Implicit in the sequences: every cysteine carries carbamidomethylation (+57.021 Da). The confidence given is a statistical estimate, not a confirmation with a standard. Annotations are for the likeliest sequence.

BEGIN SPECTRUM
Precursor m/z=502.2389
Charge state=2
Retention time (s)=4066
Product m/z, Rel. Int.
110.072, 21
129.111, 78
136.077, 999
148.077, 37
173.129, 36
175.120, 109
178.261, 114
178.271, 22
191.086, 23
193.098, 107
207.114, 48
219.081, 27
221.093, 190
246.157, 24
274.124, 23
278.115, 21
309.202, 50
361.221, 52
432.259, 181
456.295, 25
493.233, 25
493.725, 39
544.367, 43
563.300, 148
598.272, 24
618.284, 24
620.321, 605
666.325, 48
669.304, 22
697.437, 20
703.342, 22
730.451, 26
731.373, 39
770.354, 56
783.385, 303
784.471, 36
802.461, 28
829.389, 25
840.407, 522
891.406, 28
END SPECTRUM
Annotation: y1 +R at 175.120 | y3 +SV at 361.221 | y4 +A at 432.259 | y5 +M at 563.300 | y6 +G at 620.321 | y7 +Y at 783.385 | y8 +G at 840.407 | b2 +YG at 221.093 | a2 at 193.098 | parent-H2O^2+ at 493.233 | parent-NH3^2+ at 493.725 | internal-GYG at 278.115 | immonium Y at 136.077
Best match: YGYGMASVR
P(correct): 99%
Lower-ranked matches: -
Molecular formula: C44H66N12O13S | Theoretical neutral mass: 1002.4593 Da | Bonds covered: 7 of 8 | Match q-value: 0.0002 | Protein: 2-amino-3-ketobutyrate coenzyme A ligase (kbl, Q2K617) | Location: 72-80 | Residues whose order the peaks leave open: S7-V8

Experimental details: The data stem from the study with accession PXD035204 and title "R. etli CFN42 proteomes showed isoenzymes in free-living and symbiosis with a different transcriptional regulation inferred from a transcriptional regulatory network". The sample material stems from Rhizobium etli CFN 42. Sample details: strain: CFN42; material: bacteroids from root nodules; setting: symbiosis with Phaseolus vulgaris; time: 18 days post-inoculation. The peptides come from proteins digested with trypsin. MS/MS on LTQ, fragmentation by HCD.